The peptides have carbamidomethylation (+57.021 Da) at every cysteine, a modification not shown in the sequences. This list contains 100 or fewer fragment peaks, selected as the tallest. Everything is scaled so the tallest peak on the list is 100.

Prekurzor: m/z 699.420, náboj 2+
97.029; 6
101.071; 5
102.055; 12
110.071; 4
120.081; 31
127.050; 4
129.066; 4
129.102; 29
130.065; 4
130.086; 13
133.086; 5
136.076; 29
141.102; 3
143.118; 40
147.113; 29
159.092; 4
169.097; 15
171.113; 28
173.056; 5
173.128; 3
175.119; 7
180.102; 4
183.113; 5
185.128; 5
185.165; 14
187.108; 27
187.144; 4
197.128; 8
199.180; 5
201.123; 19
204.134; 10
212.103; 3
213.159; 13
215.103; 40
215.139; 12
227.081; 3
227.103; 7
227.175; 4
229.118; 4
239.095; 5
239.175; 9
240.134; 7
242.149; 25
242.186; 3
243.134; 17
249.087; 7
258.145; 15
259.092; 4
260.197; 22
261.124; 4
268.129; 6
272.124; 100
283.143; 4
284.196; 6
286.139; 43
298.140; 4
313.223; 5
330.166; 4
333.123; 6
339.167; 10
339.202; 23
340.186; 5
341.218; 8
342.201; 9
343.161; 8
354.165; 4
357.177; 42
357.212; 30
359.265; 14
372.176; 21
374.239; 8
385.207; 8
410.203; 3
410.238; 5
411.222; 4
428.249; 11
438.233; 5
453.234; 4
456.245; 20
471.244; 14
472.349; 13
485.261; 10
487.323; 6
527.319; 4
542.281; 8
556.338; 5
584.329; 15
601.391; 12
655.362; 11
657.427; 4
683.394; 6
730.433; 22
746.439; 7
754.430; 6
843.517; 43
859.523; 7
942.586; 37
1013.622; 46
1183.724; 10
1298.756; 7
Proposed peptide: VDGLAVLEQ[Deamidated]LVLK
Confidence: 99%
Other candidates: -
PTMs: deamidation on Q9 | Molecular formula: C64H112N14O20 | Monoisotopic mass: 1396.8177 Da | From protein: DNA-binding transcriptional regulator NtrC (COPRO5265_0370, B5Y7I9) | Position in protein: 75-87 | Taxon: Coprothermobacter proteolyticus | Residues the ladder does not order: none
Ions assigned:
- 272.124: b3
- 1013.622: y9
- 286.139: int(DGL)
- 843.517: y7
- 357.177: int(DGLA)
- 215.103: b2
- 942.586: y8
- 357.212: a4
- 147.113: y1
- 129.102: y1-H2O
- 187.108: a2
- 242.149: int(GLA)
- 730.433: y6
- 260.197: y2
- 372.176: int(LEQ[Deamidated])
- 456.245: b5
- 471.244: int(VLEQ[Deamidated])
- 359.265: y3
- 130.086: y1-NH3
- 472.349: y4
- 601.391: y5
- 102.055: imm E
- 428.249: a5
- 485.261: int(LEQ[Deamidated]L)
- 1183.724: y11
- 342.201: int(VLE)
- 385.207: b4
- 341.218: int(GLAV)
- 1298.756: y12
- 284.196: int(LAV)
- 438.233: b5-H2O
- 354.165: int(LEQ[Deamidated]-H2O)
- 242.186: y2-H2O

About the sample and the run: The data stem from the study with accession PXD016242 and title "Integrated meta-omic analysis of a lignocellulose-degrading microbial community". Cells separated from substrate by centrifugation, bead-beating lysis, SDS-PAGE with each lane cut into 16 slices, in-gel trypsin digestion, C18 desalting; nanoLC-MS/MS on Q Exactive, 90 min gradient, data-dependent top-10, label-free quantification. Conditions of this sample: organism: SEM1b microbial consortium (Ruminiclostridium thermocellum, Coprothermobacter proteolyticus, Methanothermobacter thermautotrophicus and others); material: cells from culture; medium: spruce cellulose medium; time: 23 h. Digestion of the proteins employed trypsin. These are HCD spectra acquired on Q Exactive.